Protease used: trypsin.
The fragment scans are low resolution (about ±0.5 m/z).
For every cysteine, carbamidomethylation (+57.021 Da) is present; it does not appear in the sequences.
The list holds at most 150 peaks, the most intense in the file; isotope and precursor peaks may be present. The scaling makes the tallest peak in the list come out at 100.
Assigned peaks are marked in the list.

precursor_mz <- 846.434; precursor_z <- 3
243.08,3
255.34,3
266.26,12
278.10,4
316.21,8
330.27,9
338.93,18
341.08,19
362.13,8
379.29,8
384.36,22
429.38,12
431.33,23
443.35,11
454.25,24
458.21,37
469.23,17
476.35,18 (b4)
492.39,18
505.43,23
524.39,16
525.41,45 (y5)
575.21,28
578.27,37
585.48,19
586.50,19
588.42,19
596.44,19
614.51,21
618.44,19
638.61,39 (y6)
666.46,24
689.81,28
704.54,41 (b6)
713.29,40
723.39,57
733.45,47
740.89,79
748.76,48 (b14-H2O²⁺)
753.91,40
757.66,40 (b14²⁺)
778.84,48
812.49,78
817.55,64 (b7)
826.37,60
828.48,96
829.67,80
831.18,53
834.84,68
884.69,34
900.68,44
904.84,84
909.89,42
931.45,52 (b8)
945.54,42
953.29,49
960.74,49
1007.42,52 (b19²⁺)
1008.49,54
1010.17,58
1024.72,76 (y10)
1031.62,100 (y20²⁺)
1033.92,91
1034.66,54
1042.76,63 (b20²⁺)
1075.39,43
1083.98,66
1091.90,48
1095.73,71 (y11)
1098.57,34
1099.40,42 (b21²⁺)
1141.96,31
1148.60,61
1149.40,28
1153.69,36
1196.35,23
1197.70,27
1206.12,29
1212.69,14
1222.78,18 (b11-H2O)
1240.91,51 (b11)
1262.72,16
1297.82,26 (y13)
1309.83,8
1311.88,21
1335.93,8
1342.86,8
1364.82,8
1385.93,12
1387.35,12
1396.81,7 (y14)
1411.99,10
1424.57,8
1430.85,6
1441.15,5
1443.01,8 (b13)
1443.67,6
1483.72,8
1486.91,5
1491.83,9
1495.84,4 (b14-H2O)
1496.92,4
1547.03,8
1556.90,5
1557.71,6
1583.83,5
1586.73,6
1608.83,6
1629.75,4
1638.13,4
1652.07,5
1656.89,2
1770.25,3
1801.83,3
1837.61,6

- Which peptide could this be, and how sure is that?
  * DCSIVEINPLVTTADGDVLALDAK[Label:13C(6)15N(2)] [0.99]

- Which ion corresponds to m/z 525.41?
  mz=525.41; ion=y5; description=the last 5 residues (ALDAK), charge 1+